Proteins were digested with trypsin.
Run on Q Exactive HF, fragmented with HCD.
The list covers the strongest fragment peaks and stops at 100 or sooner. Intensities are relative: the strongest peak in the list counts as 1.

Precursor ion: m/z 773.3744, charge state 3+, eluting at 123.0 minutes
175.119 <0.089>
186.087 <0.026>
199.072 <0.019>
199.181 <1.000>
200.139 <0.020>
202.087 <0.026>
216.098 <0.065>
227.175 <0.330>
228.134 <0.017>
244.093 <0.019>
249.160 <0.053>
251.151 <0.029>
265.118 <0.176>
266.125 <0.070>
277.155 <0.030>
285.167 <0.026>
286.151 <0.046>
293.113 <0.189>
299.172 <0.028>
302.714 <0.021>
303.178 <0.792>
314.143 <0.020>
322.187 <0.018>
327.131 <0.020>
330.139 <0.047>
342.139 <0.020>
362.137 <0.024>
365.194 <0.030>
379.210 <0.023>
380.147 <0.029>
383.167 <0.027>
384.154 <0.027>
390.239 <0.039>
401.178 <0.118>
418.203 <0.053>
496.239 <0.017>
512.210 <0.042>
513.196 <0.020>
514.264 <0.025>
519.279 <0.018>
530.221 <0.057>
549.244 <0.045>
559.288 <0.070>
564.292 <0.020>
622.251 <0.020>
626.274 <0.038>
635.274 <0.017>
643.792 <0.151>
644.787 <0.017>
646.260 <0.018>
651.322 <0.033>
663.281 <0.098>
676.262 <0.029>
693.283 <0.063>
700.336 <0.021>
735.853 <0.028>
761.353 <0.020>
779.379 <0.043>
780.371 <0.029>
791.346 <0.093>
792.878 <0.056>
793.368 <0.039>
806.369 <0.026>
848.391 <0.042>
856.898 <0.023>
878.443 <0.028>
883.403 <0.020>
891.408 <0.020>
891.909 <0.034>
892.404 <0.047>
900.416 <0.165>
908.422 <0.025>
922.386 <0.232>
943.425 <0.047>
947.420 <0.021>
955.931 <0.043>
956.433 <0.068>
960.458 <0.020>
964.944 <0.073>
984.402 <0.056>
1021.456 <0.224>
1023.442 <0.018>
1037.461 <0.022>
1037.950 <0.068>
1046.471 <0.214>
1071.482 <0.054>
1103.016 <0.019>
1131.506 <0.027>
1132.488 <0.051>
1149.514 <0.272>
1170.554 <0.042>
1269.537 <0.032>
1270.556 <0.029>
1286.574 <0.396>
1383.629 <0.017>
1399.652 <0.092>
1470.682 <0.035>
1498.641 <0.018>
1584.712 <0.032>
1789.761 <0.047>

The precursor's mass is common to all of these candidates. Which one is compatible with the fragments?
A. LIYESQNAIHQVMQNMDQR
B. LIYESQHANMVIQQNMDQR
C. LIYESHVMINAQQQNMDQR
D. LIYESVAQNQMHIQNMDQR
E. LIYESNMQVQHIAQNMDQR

Answer: A
Matched b and y ions: 25 for A, 16 for B, 14 for C, 14 for D and 14 for E.

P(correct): 99%
Labelled peaks: [(175.119, "y1"), (303.178, "y2"), (418.203, "y3"), (549.244, "y4"), (663.281, "y5"), (791.346, "y6"), (922.386, "y7"), (1021.456, "y8"), (1149.514, "y9"), (1286.574, "y10"), (643.792, "y10^2+"), (1399.652, "y11"), (700.336, "y11^2+"), (1470.682, "y12"), (735.853, "y12^2+"), (1584.712, "y13"), (792.878, "y13^2+"), (856.898, "y14^2+"), (900.416, "y15^2+"), (964.944, "y16^2+"), (1046.471, "y17^2+"), (1103.016, "y18^2+"), (227.175, "b2"), (390.239, "b3"), (519.279, "b4"), (285.167, "y2-18"), (286.151, "y2-17"), (401.178, "y3-17"), (266.125, "y4-18^2+"), (646.260, "y5-17"), (1131.506, "y9-18"), (1132.488, "y9-17"), (1269.537, "y10-17"), (635.274, "y10-17^2+"), (848.391, "y14-17^2+"), (891.408, "y15-18^2+"), (891.909, "y15-17^2+"), (955.931, "y16-18^2+"), (956.433, "y16-17^2+"), (1037.461, "y17-18^2+"), (1037.950, "y17-17^2+"), (199.181, "a2"), (186.087, "internal NA"), (200.139, "internal QV-28"), (216.098, "internal SQ"), (228.134, "internal QV"), (244.093, "internal DQ"), (249.160, "internal IY-28"), (251.151, "internal IH"), (265.118, "internal YE-28"), (277.155, "internal IY"), (293.113, "internal YE"), (299.172, "internal NAI"), (322.187, "internal AIH"), (330.139, "internal SQN"), (362.137, "internal YES-18"), (365.194, "internal HQV"), (379.210, "internal IHQ"), (380.147, "internal YES"), (892.404, "y15-17^2+ 13C")]